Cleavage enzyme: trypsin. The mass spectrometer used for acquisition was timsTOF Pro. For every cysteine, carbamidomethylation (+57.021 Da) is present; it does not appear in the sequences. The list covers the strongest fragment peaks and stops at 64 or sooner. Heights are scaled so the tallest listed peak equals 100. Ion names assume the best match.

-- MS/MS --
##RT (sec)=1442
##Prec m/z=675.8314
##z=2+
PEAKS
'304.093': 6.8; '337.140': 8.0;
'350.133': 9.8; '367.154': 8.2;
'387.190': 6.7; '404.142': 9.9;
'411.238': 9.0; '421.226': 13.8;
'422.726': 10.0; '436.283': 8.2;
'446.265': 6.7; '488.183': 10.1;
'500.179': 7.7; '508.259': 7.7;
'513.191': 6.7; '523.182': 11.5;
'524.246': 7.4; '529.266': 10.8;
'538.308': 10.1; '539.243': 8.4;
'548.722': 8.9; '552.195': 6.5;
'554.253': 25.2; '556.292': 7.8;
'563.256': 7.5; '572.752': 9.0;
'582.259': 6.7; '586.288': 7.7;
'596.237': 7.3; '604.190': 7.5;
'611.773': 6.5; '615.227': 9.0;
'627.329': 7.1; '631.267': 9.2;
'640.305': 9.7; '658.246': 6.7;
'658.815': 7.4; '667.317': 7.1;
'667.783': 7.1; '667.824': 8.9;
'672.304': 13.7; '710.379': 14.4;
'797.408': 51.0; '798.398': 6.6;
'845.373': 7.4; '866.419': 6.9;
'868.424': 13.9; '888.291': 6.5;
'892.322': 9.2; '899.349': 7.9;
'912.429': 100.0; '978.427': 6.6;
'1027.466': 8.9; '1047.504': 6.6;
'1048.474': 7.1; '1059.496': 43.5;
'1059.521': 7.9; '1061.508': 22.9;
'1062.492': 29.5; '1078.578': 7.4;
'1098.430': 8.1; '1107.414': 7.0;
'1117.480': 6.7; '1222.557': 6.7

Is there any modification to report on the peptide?
Yes, record deamidation on N4.

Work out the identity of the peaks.
int. FN[Deamidated]S 350.13, a3 411.24, y4 446.27, int. YFN[Deamidated]S 513.19, b4 554.25, p-NH3^2 667.32, p-NH3^2+i 667.82, y6 710.38, y7 797.41, y8 912.43, y9 1059.50, y10 1222.56

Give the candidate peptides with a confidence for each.
KYFN[Deamidated]SYTLTGR, confident, 99%

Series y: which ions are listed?
y4, y6, y7, y8, y9 and y10.